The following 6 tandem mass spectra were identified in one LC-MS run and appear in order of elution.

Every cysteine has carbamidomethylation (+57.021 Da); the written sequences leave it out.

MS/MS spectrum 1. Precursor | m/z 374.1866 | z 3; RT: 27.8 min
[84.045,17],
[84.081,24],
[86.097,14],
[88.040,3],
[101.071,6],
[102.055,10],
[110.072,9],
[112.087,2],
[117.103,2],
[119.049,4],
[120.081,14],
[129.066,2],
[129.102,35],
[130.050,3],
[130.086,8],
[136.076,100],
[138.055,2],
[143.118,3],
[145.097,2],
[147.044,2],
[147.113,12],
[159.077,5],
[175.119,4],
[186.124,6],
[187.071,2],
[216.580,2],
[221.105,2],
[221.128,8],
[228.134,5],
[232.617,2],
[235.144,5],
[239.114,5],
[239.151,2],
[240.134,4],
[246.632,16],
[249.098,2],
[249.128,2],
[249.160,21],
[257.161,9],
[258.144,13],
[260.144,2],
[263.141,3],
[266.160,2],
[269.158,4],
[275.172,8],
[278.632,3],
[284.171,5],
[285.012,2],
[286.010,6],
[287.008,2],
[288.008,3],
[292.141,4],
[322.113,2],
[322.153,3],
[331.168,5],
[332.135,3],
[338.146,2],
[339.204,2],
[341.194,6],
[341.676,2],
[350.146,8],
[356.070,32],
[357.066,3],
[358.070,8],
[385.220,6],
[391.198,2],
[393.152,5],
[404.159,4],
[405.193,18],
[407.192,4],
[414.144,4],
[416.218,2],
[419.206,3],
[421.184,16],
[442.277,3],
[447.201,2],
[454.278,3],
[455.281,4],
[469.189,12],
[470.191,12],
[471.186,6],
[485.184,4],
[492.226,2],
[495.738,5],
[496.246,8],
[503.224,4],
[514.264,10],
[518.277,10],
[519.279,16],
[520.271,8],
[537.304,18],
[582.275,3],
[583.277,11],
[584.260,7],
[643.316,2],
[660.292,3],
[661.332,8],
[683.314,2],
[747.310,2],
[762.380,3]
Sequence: M[Oxidation]EHAVYVQK (firm)
Identified fragments: 84.045 imm E-H2O, 84.081 imm K-NH3, 101.071 imm Q, 102.055 imm E, 110.072 imm H, 129.102 y1-H2O, 130.086 y1-NH3, 136.076 imm Y, 147.113 y1, 257.161 y2-H2O, 258.144 y2-NH3, 269.158 y4++, 275.172 y2, 338.146 int(EHA), 350.146 b3-CH4SO, 391.198 int(YVQ), 414.144 b3, 421.184 b4-CH4SO, 485.184 b4, 520.271 y4-NH3, 537.304 y4, 584.260 b5, 683.314 b6-CH4SO, 747.310 b6

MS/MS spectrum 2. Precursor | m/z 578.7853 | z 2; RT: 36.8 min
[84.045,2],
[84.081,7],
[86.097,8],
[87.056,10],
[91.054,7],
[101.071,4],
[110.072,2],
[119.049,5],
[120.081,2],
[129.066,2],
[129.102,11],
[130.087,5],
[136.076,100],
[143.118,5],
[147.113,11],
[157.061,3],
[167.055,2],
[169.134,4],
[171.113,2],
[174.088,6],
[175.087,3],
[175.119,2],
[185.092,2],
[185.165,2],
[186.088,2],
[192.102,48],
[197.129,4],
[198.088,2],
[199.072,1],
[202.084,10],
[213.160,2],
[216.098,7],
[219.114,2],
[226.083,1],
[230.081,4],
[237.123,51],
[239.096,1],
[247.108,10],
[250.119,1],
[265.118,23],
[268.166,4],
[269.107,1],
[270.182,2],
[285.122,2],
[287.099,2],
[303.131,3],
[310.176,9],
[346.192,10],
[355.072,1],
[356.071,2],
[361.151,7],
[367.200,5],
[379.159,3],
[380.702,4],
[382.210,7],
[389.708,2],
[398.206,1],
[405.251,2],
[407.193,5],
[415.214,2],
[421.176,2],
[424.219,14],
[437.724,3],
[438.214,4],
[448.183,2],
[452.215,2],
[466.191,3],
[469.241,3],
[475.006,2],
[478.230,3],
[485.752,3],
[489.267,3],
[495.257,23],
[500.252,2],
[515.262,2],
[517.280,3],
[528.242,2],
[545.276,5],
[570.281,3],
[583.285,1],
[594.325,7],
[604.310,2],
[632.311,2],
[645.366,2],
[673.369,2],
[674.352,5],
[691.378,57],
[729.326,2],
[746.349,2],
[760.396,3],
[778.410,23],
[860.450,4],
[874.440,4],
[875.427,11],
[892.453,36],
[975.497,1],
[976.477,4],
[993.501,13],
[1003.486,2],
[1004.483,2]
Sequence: YTNSPVANYK (firm)
Identified fragments: 84.081 imm K-NH3, 87.056 imm N, 129.102 y1-H2O, 130.087 y1-NH3, 136.076 imm Y, 143.118 int(VA-CO), 147.113 y1, 169.134 int(PV-CO), 171.113 int(VA), 174.088 int(NS-CO), 185.092 int(SP), 186.088 int(AN), 197.129 int(PV), 198.088 int(TN-H2O), 202.084 int(NS), 216.098 int(TN), 237.123 a2, 247.108 b2-H2O, 265.118 b2, 268.166 int(PVA), 285.122 int(TNS-H2O), 303.131 int(TNS), 310.176 y2, 346.192 y6++, 361.151 b3-H2O, 379.159 b3, 380.702 y7-H2O++, 382.210 int(PVAN), 389.708 y7++, 398.206 int(NSPV), 407.193 y3-NH3, 424.219 y3, 437.724 y8-H2O++, 438.214 y8-NH3++, 448.183 b4-H2O, 466.191 b4, 478.230 y4-NH3, 495.257 y4, 545.276 int(PVANY), 594.325 y5, 674.352 y6-NH3, 691.378 y6, 760.396 y7-H2O, 778.410 y7, 874.440 y8-H2O, 875.427 y8-NH3, 892.453 y8, 975.497 y9-H2O, 976.477 y9-NH3, 993.501 y9

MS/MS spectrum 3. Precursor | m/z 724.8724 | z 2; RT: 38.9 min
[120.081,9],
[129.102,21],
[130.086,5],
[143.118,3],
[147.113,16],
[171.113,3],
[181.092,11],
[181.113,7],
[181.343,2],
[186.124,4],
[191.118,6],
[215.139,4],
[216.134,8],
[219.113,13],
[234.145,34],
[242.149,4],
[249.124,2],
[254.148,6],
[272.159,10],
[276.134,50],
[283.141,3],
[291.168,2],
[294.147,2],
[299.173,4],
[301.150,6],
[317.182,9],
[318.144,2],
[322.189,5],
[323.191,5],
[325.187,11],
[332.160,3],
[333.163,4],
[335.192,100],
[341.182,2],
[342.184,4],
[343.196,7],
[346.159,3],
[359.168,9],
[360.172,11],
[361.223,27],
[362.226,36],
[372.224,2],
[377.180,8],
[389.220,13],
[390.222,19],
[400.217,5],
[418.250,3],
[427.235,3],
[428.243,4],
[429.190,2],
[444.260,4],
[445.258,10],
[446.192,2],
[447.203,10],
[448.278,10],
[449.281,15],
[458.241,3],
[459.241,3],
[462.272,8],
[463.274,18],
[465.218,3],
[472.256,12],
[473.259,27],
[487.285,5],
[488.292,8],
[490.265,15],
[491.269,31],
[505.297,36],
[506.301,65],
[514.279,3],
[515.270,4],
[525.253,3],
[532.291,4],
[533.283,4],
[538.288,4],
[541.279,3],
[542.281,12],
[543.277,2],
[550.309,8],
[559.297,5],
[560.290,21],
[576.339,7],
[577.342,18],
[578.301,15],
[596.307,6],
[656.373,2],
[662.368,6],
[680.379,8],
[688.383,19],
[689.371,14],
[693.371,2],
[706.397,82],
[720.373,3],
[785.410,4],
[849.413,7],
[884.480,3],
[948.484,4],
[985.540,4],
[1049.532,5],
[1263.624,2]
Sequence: GKDVTVEGINAAM[Oxidation]K (good)
Identified fragments: 129.102 y1-H2O, 130.086 y1-NH3, 147.113 y1, 186.124 b2, 283.141 b3-H2O, 294.147 y2, 301.150 b3, 372.224 a4, 400.217 b4, 578.301 b12++, 656.373 y7-CH4SO, 720.373 y7, 785.410 y8-CH4SO, 849.413 y8, 884.480 y9-CH4SO, 948.484 y9, 1049.532 y10, 1263.624 y12

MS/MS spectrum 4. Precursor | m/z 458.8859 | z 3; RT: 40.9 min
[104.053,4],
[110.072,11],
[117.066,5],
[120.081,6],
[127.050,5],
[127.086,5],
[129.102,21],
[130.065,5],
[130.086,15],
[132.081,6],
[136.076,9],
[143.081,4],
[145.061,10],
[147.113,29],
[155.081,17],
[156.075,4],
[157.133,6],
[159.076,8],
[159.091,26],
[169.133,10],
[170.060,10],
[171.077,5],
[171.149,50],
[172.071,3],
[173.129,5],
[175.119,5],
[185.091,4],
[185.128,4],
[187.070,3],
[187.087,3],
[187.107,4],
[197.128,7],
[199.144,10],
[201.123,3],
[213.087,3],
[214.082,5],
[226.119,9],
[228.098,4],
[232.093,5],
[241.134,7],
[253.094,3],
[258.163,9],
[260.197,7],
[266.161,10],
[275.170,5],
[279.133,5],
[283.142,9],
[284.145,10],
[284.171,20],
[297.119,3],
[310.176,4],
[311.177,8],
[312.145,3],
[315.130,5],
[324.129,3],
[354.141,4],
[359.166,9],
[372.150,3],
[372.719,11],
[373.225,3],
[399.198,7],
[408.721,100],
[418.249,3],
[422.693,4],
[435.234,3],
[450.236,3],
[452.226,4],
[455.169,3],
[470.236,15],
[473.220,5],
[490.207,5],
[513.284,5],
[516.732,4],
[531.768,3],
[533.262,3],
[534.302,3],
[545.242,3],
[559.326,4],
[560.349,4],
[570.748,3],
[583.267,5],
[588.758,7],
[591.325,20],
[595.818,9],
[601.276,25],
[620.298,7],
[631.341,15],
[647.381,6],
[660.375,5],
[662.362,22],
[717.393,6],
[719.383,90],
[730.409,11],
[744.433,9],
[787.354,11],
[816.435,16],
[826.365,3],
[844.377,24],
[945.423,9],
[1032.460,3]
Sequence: VVSGSTGWMADHK (firm)
Identified fragments: 104.053 imm M, 110.072 imm H, 129.102 y1-H2O, 130.086 y1-NH3, 147.113 y1, 159.091 imm W, 171.149 a2, 199.144 b2, 214.082 int(SGS-H2O), 232.093 int(SGS), 266.161 y2-H2O, 284.171 y2, 324.129 int(ADH), 399.198 y3, 422.693 y7++, 452.226 y4-H2O, 455.169 int(MADH), 470.236 y4, 473.220 y8++, 516.732 y9++, 545.242 y10++, 583.267 y5-H2O, 588.758 y11++, 601.276 y5, 787.354 y6, 826.365 y7-H2O, 844.377 y7, 945.423 y8, 1032.460 y9

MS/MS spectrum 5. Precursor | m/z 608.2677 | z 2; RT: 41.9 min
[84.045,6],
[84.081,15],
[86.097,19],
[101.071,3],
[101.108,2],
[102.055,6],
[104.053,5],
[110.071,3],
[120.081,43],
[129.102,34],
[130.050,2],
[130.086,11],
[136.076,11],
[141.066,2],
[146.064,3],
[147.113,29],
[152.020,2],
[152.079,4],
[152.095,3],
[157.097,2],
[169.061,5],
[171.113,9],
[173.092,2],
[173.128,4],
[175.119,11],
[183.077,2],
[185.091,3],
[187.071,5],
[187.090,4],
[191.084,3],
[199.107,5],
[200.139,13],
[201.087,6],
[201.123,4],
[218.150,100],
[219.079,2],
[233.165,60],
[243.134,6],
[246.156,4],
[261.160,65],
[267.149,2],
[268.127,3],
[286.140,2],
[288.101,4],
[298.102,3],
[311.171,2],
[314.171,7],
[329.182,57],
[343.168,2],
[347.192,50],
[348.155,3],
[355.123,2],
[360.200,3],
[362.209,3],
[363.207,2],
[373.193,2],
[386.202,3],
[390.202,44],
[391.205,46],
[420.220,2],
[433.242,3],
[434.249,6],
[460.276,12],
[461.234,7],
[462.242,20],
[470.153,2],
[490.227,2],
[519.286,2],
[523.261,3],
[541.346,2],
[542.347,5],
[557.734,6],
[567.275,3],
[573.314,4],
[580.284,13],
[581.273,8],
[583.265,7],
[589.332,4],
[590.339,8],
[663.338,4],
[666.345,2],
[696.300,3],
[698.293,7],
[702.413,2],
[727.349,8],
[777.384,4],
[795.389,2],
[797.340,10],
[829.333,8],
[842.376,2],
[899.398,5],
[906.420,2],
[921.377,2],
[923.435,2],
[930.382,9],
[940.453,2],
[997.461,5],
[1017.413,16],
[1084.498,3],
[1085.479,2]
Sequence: MSSITDYQDR (good)
Identified fragments: 84.045 imm Q-NH3, 86.097 imm L/I, 101.071 imm Q, 104.053 imm M, 136.076 imm Y, 175.119 y1, 191.084 a2, 219.079 b2, 288.101 b3-H2O, 490.227 y8-H2O++, 581.273 y4, 696.300 y5, 797.340 y6, 997.461 y8, 1084.498 y9
Probable co-eluting peptide: TPSTMDNMYR, 2+, precursor 608.26. Ions: 199.107 b2, 286.140 b3, 583.265 y4, 698.293 y5, 829.333 y6, 930.382 y7, 1017.413 y8

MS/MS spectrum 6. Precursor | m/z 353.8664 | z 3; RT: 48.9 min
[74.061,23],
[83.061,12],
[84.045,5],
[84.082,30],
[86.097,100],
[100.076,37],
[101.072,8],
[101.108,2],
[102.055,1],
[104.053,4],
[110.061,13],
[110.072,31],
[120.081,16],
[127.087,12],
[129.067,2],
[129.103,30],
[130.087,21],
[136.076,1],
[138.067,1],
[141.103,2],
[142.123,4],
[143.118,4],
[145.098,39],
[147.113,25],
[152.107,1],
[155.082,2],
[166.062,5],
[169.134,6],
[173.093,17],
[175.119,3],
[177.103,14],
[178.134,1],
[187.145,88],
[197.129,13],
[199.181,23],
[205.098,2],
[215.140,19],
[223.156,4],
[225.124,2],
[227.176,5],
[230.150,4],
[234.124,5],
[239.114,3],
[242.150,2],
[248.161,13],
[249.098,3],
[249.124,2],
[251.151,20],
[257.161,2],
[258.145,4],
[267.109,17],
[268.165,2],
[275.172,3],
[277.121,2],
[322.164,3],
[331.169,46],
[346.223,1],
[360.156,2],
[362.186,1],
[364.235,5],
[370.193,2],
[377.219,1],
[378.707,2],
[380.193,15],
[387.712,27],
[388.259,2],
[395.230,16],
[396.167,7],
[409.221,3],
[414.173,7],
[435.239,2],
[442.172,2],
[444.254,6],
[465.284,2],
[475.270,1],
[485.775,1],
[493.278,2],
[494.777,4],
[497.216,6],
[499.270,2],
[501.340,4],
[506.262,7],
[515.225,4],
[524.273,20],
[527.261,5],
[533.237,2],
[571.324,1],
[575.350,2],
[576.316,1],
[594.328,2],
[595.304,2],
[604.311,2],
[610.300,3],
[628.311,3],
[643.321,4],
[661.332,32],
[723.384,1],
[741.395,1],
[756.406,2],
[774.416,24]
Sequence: ATILHEFTK (firm)
Identified fragments: 74.061 y1++, 84.045 imm E-H2O, 84.082 imm K-NH3, 86.097 imm L/I, 101.108 imm K, 102.055 imm E, 110.072 imm H, 120.081 imm F, 129.103 y1-H2O, 130.087 y1-NH3, 145.098 a2, 147.113 y1, 155.082 b2-H2O, 173.093 b2, 187.145 int(TI-CO), 197.129 int(TI-H2O), 199.181 int(IL-CO), 215.140 int(TI), 223.156 int(LH-CO), 227.176 int(IL), 230.150 y2-H2O, 239.114 int(HE-CO), 248.161 y2, 249.098 int(HE-H2O), 249.124 int(FT), 251.151 int(LH), 267.109 int(HE), 268.165 b3-H2O, 277.121 int(EF), 322.164 y5-H2O++, 331.169 y5++, 364.235 int(ILH), 377.219 y3-H2O, 378.707 y6-H2O++, 380.193 int(LHE), 387.712 y6++, 395.230 y3, 444.254 y7++, 465.284 int(TILH), 485.775 y8-H2O++, 493.278 int(ILHE), 494.777 y8++, 506.262 y4-H2O, 515.225 int(HEFT), 524.273 y4, 527.261 int(LHEF), 643.321 y5-H2O, 661.332 y5, 756.406 y6-H2O, 774.416 y6

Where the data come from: Source organism: Segatella baroniae B14. Prevotella bryantii B14 was grown anaerobically with or without monensin (ethanol vehicle control) and sampled over 72 h for label-free proteomics. The design compares monensin-treated and control cultures across time points, with triplicate cultures. Conditions of this sample: strain: B14; material: cells; medium: M2-B. The proteins had been digested by trypsin. MS2 spectra: HCD, acquired on Q Exactive HF.